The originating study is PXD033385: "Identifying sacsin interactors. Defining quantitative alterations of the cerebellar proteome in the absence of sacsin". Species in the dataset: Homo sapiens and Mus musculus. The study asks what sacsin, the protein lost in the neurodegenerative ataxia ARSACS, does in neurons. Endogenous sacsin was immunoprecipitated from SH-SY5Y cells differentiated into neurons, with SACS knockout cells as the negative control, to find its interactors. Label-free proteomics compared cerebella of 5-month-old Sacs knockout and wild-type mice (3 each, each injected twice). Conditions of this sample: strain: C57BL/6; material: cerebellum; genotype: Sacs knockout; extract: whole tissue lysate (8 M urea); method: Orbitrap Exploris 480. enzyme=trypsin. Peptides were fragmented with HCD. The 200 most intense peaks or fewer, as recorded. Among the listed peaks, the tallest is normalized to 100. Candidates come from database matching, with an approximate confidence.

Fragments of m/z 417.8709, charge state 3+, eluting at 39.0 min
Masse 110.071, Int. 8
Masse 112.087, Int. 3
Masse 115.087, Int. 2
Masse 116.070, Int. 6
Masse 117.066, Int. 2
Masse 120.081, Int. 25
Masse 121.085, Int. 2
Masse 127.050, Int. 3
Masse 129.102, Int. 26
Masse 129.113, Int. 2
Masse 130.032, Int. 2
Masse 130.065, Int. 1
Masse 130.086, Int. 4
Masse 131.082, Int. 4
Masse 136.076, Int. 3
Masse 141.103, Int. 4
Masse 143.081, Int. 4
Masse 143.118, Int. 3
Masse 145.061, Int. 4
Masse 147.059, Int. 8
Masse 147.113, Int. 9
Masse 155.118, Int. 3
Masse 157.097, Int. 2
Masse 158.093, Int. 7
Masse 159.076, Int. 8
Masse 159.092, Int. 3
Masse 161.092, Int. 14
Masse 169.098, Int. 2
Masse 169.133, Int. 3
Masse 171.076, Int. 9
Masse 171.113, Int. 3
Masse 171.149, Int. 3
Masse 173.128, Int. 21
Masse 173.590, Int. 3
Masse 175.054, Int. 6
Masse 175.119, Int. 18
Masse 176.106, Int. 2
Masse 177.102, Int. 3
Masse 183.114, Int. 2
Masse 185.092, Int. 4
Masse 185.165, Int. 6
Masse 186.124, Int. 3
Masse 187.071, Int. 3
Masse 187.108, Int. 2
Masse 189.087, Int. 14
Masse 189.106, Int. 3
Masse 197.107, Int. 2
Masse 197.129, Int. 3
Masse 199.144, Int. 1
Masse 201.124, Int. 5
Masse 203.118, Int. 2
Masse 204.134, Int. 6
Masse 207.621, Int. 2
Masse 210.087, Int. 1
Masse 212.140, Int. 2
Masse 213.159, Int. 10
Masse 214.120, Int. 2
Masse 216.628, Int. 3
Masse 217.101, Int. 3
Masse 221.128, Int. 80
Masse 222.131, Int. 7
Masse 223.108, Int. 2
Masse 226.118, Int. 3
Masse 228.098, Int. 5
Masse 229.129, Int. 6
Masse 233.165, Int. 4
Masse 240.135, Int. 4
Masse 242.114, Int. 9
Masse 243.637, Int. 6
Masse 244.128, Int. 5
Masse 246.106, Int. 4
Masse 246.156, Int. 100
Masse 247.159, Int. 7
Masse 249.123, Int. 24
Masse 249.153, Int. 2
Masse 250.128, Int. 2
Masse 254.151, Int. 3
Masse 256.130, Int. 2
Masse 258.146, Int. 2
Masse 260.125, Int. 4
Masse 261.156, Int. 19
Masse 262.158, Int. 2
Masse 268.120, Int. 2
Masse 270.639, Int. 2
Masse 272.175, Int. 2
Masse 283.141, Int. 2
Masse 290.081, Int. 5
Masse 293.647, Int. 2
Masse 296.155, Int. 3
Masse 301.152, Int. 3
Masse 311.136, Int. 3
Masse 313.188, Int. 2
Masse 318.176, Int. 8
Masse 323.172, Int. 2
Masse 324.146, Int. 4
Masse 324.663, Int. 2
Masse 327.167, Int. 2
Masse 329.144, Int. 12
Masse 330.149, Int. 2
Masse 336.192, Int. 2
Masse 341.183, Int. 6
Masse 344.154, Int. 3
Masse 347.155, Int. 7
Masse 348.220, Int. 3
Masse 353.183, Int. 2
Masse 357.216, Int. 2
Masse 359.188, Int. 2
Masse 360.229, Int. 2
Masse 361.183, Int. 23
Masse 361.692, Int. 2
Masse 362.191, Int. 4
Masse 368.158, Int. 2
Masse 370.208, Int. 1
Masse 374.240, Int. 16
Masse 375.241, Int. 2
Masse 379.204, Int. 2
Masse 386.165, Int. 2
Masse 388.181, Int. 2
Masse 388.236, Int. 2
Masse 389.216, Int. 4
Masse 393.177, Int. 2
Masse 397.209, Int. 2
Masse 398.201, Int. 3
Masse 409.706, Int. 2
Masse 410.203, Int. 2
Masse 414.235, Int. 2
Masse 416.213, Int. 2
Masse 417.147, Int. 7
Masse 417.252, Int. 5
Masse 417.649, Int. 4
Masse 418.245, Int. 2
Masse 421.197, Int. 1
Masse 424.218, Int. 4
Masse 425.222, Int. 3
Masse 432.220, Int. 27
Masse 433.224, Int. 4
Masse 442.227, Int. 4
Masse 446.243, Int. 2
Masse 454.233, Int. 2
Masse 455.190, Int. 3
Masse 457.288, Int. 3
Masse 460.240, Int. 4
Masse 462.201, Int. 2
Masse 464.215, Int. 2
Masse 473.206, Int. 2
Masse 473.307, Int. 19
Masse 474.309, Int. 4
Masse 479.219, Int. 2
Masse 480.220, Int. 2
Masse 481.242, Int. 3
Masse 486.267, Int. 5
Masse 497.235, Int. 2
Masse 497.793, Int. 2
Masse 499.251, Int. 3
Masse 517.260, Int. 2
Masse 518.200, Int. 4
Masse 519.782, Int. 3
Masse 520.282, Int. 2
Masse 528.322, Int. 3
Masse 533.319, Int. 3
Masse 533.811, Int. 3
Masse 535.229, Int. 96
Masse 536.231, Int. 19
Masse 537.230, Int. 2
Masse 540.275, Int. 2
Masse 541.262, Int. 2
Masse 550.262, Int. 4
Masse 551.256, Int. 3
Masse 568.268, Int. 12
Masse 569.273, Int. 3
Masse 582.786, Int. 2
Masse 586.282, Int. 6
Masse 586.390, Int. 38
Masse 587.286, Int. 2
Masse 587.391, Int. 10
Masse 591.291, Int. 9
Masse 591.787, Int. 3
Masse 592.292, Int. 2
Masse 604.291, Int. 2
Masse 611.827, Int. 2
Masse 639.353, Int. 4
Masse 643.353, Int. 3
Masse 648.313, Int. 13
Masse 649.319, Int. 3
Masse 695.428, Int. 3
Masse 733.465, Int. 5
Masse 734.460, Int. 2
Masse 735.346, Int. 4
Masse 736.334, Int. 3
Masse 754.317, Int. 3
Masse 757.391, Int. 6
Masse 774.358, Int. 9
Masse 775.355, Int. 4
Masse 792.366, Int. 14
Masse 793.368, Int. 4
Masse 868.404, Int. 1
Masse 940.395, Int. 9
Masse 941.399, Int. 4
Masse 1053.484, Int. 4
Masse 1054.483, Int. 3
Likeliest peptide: TSASIGSLCADAR (0.99)
Molecular formula: C49H86N16O20S; Error: -1.3 ppm; Cleavages seen: 11 of 12; Neutral mass: 1250.591 Da
Fragment annotation: 175.119: y1 +R | 246.156: y2 +A | 361.183: y3 +D | 432.220: y4 +A | 535.229: y5 +C | 268.120: y5++ | 648.313: y6 +L | 324.663: y6++ | 735.346: y7 +S | 792.366: y8 +G | 189.087: b2 +TS | 260.125: b3 +A | 347.155: b4 +S | 460.240: b5 +I | 517.260: b6 +G | 604.291: b7 +S | 158.093: y1-NH3 | 229.129: y2-NH3 | 344.154: y3-NH3 | 518.200: y5-NH3 | 774.358: y8-H2O | 171.076: b2-H2O | 242.114: b3-H2O | 329.144: b4-H2O | 442.227: b5-H2O | 499.251: b6-H2O | 586.282: b7-H2O | 161.092: a2 | 117.066: GS-CO internal | 127.050: GS-H2O internal | 131.082: SA-CO internal | 143.118: IG-CO internal | 145.061: GS internal | 147.059: CA-CO internal | 159.076: SA internal | 171.113: IG internal | 173.128: SI-CO internal | 175.054: CA internal | 183.114: SI-H2O internal | 187.071: AD internal | 189.106: LC-CO internal | 201.124: SI internal | 217.101: LC internal | 228.098: SAS-H2O internal | 240.135: SIG-H2O internal | 246.106: SAS internal | 258.146: SIG internal | 290.081: CAD internal | 112.087: immonium R-NH3 | 129.113: immonium R | 247.159: y2 isotope | 330.149: b4-H2O isotope | 433.224: y4 isotope | 536.231: y5 isotope | 537.230: y5 2nd isotope | 587.286: b7-H2O isotope | 649.319: y6 isotope | 775.355: y8-H2O isotope | 793.368: y8 isotope